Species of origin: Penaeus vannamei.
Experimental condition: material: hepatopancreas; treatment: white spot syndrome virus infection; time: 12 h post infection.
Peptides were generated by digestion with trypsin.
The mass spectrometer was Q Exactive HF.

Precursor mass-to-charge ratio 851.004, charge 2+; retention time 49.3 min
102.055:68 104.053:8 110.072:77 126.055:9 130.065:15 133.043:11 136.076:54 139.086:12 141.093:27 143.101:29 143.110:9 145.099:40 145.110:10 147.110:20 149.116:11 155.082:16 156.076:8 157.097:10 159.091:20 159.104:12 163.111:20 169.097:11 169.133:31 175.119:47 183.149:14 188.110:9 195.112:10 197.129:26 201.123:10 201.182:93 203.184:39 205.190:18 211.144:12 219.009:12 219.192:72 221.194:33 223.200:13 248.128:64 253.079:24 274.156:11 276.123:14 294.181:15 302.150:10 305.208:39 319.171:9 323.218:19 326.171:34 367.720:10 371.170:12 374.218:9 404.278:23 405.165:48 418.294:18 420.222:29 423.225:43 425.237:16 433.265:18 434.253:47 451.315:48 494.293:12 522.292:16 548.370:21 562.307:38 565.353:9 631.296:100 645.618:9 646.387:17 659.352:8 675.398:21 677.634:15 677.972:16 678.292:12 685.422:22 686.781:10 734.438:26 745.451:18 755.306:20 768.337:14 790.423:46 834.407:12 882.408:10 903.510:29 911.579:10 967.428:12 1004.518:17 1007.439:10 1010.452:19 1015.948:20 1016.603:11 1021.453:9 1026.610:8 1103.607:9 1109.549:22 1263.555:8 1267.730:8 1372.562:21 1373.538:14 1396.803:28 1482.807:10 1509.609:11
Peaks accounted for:
y3	685.422
y5	911.579
y6	1026.610
b1	434.253
b2	562.307
b3	675.398
b4	790.423
b5	903.510
b6	1016.603
b7	1103.607
imm E	102.055
Candidate peptides:
1. [+304.2054]-EQIDLISK[+304.2054]F	0.80
Observed mass: 1699.993 Da